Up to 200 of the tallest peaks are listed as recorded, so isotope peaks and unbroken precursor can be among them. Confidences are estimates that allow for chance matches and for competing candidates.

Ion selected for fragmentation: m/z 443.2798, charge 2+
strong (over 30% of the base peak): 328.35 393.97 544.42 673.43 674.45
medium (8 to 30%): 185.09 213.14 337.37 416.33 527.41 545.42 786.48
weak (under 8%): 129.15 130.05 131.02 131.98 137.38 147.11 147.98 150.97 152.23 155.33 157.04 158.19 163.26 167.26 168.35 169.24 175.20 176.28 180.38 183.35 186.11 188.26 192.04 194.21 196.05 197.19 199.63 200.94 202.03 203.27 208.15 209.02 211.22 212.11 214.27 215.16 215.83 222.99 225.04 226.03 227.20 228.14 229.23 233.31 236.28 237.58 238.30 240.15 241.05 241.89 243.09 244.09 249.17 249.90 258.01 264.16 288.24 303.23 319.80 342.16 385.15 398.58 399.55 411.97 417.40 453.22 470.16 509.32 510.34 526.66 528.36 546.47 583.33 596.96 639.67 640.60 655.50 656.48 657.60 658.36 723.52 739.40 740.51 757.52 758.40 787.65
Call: VLEQIRK
Match confidence: 99%
PTMs: none
Share of listed intensity explained: 85%
Precursor neutral mass: 884.545 Da
Order taken from the database: none
Identified fragments: 147.11 is y(1) | 303.23 is y(2) | 416.33 is y(3) | 544.42 is y(4) | 673.43 is y(5) | 337.37 is y(5)++ | 786.48 is y(6) | 393.97 is y(6)++ | 213.14 is b(2) | 342.16 is b(3) | 739.40 is b(6) | 527.41 is y(4)-NH3 | 655.50 is y(5)-H2O | 328.35 is y(5)-H2O++ | 185.09 is a(2) | 417.40 is y(3) M+1 | 528.36 is y(4)-NH3 M+1 | 545.42 is y(4) M+1 | 674.45 is y(5) M+1 | 740.51 is b(6) M+1 | 787.65 is y(6) M+1

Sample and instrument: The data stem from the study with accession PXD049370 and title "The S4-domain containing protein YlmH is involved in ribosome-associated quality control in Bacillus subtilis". Organism: Bacillus subtilis subsp. subtilis str. 168. Recorded for this sample: strain: 168; material: cells; medium: LB; extract: anti-FLAG affinity pull-down, in-gel tryptic digest. Digestion: trypsin. The instrument in this experiment was Q Exactive Plus. Fragment tolerance: 0.5 m/z.